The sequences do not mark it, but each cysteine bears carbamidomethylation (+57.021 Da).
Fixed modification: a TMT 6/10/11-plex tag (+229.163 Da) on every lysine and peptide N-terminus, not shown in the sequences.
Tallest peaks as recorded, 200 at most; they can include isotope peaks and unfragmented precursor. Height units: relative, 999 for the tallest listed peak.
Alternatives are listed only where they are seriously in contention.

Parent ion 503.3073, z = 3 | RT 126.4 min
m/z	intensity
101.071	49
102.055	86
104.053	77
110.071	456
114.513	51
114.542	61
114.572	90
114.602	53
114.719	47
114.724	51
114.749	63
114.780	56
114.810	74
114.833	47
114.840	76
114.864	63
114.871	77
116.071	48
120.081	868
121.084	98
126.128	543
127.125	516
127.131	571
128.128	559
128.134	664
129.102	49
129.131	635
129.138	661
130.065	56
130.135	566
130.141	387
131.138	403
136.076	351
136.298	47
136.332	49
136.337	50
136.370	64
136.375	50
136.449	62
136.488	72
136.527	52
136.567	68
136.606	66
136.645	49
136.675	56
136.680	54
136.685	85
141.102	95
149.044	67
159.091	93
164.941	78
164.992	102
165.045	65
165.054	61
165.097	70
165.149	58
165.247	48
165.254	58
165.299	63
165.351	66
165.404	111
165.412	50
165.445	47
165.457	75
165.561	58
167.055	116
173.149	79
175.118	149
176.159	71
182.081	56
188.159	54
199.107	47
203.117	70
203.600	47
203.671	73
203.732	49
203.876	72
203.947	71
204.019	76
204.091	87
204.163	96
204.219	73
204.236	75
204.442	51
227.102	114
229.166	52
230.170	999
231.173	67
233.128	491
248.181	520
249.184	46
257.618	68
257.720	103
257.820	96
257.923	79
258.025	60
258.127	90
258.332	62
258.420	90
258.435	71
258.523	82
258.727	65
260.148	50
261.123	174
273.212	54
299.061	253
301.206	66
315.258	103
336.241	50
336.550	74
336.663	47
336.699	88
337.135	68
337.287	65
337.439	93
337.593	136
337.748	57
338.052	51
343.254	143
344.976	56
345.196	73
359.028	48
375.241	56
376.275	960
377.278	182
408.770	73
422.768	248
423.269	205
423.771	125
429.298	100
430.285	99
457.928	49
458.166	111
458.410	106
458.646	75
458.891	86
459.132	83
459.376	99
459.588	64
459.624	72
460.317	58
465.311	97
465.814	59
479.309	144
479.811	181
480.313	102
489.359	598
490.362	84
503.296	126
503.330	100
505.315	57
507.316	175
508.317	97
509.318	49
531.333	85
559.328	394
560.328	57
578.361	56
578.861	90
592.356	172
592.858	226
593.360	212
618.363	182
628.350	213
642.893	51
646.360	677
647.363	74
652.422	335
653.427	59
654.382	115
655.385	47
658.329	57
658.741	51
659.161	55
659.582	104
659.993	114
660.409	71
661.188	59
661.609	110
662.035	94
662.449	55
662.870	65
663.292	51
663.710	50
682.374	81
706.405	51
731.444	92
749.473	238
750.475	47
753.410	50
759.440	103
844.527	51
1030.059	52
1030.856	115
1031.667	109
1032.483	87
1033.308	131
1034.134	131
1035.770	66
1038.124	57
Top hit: ISESIPYLK (almost certain, 99%)
Modified residues: only the fixed ones
Chemical formula: C65[13C]8H120N12[15N]2O19
Monoisotopic mass: 1506.9063 Da
Matched intensity: 44%
Cleavages seen: 8 of 8
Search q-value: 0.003
Protein match: Aspartyl/asparaginyl beta-hydroxylase (Asph, Q8BSY0)
Protein positions: 487-495
Order not fixed by the main ion series: none
Marked peaks:
| m/z | ion |
|---|---|
| 230.170 | intact tag |
| 376.275 | y1 |
| 646.360 | b4 |
| 128.134 | reporter |
| 129.138 | reporter |
| 129.131 | reporter |
| 489.359 | y2 |
| 127.131 | reporter |
| 130.135 | reporter |
| 128.128 | reporter |
| 126.128 | reporter |
| 127.125 | reporter |
| 131.138 | reporter |
| 559.328 | b3 |
| 130.141 | reporter |
| 136.076 | imm. Y |
| 652.422 | y3 |
| 749.473 | y4 |
| 628.350 | b4-H2O |
| 618.363 | a4 |
| 377.278 | y1 M+1 |
| 343.254 | b1 |
| 759.440 | b5 |
| 315.258 | a1 |
| 430.285 | b2 |
| 731.444 | a5 |
| 102.055 | imm. E |
| 531.333 | a3 |
| 490.362 | y2 M+1 |
| 647.363 | b4 M+1 |
| 231.173 | intact tag M+1 |
| 653.427 | y3 M+1 |
| 560.328 | b3 M+1 |
| 375.241 | y4^2 |
| 750.475 | y4 M+1 |

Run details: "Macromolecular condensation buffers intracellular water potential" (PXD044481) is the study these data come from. Sample source (organism): Mus musculus. Sample conditions: material: primary lung fibroblasts; tmt channels: control, hypoosmotic, hyperosmotic, low temperature, high temperature (duplicates) mixed in one run. Digestion was done with trypsin. Setup: Q Exactive, HCD.